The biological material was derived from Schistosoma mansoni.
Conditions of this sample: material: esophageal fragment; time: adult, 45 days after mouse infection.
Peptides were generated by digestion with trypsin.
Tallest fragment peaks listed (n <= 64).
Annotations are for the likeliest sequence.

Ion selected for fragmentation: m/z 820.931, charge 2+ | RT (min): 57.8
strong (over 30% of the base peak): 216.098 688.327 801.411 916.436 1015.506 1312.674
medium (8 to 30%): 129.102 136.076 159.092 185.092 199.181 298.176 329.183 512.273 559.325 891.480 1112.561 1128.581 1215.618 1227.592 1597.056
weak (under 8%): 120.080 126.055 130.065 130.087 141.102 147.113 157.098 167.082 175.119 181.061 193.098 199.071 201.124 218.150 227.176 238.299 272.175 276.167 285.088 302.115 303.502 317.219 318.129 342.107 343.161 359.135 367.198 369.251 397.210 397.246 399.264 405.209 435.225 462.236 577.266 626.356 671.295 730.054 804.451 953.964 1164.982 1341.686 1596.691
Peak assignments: 157.098 PS-CO internal, 167.082 PS-H2O internal, 175.119 y1, 185.092 PS internal, 199.071 b2-NH3, 201.124 SL internal, 216.098 b2, 276.167 y2, 298.176 LPS internal, 329.183 b3, 397.210 IPGE internal, 397.246 PSLV internal, 405.209 y3, 512.273 PSLVD internal, 626.356 b6, 671.295 y6-NH3, 688.327 y6, 801.411 y7, 916.436 y8, 1015.506 y9, 1128.581 y10, 1215.618 y11, 1312.674 y12
Possible peptides:
- SQLPSLVDIPGEETR (confidence 0.99)
Calculated monoisotopic mass: 1639.8417 Da
Share of listed intensity explained: 67%
Bond coverage: 11 of 14
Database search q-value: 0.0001
Precursor neutral mass: 1639.847 Da
Order not fixed by the main ion series: S1-Q2, P10-E12